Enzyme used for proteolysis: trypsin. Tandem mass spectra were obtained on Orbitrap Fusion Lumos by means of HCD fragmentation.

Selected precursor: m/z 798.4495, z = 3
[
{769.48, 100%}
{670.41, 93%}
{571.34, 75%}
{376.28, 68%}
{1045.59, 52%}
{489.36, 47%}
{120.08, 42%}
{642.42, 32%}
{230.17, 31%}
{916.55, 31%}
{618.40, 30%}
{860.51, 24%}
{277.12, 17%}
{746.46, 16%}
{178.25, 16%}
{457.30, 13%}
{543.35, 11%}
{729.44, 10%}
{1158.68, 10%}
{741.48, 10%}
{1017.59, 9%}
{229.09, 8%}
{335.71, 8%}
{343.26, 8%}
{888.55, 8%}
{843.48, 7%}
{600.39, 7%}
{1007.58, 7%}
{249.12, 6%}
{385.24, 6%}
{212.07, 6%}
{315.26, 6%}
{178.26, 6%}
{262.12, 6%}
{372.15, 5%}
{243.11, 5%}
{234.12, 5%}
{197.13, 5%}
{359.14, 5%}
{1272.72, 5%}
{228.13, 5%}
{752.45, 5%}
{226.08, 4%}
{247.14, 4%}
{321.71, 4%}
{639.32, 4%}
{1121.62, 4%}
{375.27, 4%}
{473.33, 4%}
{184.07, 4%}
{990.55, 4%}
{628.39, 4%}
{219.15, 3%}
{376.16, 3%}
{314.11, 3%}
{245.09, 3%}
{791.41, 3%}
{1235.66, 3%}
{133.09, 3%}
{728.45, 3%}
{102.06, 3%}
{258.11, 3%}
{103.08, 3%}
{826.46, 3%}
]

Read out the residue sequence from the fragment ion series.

The precursor m/z of 798.4495 at charge 3+ translates to a neutral mass of 2392.327 Da.

y-ion series, C-terminus onward, starting at 19.018 (water plus a proton):
y1 376.28: +357.26 = K(+229.16)
y2 489.36: +113.08 = L/I
y3 618.40: +129.04 = E
y4 746.46: +128.06 = Q
y5 860.51: +114.05 = N
y6 1007.58: +147.07 = F
y7 1121.62: +114.04 = N
y8 1235.66: +114.04 = N
From the final y ion to the whole peptide (MH+): 1157.67 = an unassigned stretch

b series | from N-terminus | start H+ (1.007):
b1 343.26: +342.25 = L/I with the terminal +229.16
b2 457.30: +114.04 = N
b3 571.34: +114.04 = N
b4 670.41: +99.07 = V
b5 769.48: +99.07 = V
b6 916.55: +147.07 = F
b7 1045.59: +129.04 = E
b8 1158.68: +113.09 = L/I
b9 1272.72: +114.04 = N

The match is the peptide [TMT6plex]-LNNVVFELNNFNQEIK[TMT6plex]. Its calculated mass is 2392.316 Da. The ladders do not distinguish L from I.

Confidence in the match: confident, 99%
Assignments: {"102.06": "imm. E", "120.08": "imm. F", "219.15": "internal VF-CO", "228.13": "internal LN", "229.09": "internal NN", "230.17": "tag ion", "234.12": "internal NF-CO", "243.11": "internal NQ", "247.14": "internal VF", "249.12": "internal FE-CO", "258.11": "internal QE", "262.12": "internal NF", "277.12": "internal FE", "315.26": "a(1)", "343.26": "b(1)", "372.15": "internal NQE", "376.16": "internal NNF", "376.28": "y(1)", "457.30": "b(2)", "489.36": "y(2)", "543.35": "a(3)", "571.34": "b(3)", "600.39": "y(3)-H2O", "618.40": "y(3)", "642.42": "a(4)", "670.41": "b(4)", "728.45": "y(4)-H2O", "729.44": "y(4)-NH3", "741.48": "a(5)", "746.46": "y(4)", "752.45": "b(5)-NH3", "769.48": "b(5)", "843.48": "y(5)-NH3", "860.51": "y(5)", "888.55": "a(6)", "916.55": "b(6)", "990.55": "y(6)-NH3", "1007.58": "y(6)", "1017.59": "a(7)", "1045.59": "b(7)", "1121.62": "y(7)", "1158.68": "b(8)", "1235.66": "y(8)", "1272.72": "b(9)"}